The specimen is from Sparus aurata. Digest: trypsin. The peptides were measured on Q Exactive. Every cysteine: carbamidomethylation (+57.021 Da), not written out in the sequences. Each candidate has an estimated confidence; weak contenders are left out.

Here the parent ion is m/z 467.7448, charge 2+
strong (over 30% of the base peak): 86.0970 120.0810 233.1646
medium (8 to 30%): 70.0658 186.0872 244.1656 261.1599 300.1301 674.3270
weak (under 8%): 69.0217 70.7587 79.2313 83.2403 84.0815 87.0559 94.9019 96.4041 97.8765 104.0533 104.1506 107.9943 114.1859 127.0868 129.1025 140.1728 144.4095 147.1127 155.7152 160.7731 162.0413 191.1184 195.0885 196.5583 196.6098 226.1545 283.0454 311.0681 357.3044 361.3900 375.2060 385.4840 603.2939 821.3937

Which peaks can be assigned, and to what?
mz,ion
147.1127,y1
244.1656,y2
375.2060,y3
603.2939,y5
674.3270,y6
821.3937,y7
261.1599,b2
129.1025,y1-H2O
226.1545,y2-H2O
233.1646,a2
186.0872,AN internal
300.1301,ANN internal
70.0658,P immonium
84.0815,K-NH3 immonium
86.0970,L/I immonium
87.0559,N immonium
104.0533,M immonium
120.0810,F immonium

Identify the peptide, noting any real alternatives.
LFANNMPK [99%]

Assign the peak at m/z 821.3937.
The signal at m/z 821.3937 corresponds to y7, namely the last 7 residues (FANNMPK), charge 1+.

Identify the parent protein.
Dimethylglycine dehydrogenase, mitochondrial (DMGDH, A0A671VKX2), residues 559 to 566.

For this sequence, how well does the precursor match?
The mass error is +0.9 ppm, as the calculated m/z is 467.7444.

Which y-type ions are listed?
y1, y2, y3, y5, y6 and y7.